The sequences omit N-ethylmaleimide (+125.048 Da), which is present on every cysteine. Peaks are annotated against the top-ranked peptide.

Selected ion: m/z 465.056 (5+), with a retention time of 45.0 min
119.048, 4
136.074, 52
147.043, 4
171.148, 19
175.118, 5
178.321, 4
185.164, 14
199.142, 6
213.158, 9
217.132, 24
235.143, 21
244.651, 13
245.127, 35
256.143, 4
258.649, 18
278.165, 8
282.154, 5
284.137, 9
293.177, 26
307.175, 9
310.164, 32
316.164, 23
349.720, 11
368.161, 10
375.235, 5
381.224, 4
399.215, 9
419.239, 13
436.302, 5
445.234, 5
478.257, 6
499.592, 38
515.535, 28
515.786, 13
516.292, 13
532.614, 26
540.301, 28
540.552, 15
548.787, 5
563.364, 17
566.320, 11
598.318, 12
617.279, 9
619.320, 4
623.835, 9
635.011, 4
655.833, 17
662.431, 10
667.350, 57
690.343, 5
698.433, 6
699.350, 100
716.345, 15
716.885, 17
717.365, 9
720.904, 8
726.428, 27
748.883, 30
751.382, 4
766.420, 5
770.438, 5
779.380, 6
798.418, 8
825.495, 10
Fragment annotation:
* 175.118 = y1 +R
* 375.235 = y3 +TV
* 619.320 = y5 +PM[Oxidation]
* 310.164 = y5++
* 548.787 = y9++
* 598.318 = y10++ +V
* 399.215 = y10+++
* 655.833 = y11++ +D
* 699.350 = y12++ +S
* 748.883 = y13++ +V
* 499.592 = y13+++
* 798.418 = y14++ +V
* 532.614 = y14+++
* 635.011 = y17+++ +PPI
* 419.239 = b3 +YVR
* 516.292 = b4 +P
* 258.649 = b4++
* 307.175 = b5++ +P
* 726.428 = b6 +I
* 825.495 = b7 +V
* 278.165 = y5-CH4SO++
* 566.320 = y10-CH4SO++
* 623.835 = y11-CH4SO++
* 667.350 = y12-CH4SO++
* 690.343 = y12-H2O++
* 716.885 = y13-CH4SO++
* 766.420 = y14-CH4SO++
* 245.127 = b2-H2O
* 235.143 = a2
* 698.433 = a6
* 171.148 = internal VV-CO
* 185.164 = internal IV-CO
* 199.142 = internal VV
* 213.158 = internal IV
* 136.074 = immonium Y
Candidate peptides:
- YVRPPIVVSDVSRPHPM[Oxidation]TVR (99%)
Mods: oxidation on M17 | Calculated mass: 2320.2474 Da | Bond coverage: 12 of 19 | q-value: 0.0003 | Residues whose order the peaks leave open: Y1-R3, S12-H15, P16-M17, T18-V19

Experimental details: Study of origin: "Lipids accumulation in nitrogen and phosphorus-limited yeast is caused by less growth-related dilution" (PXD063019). Organisms in this study: Yarrowia lipolytica and Rhodotorula toruloides. Sample details: strain: IFO0880; material: cells; method: label-free data-dependent acquisition, Orbitrap Fusion Lumos. Digestion was done with trypsin. MS2 fragmentation method: HCD.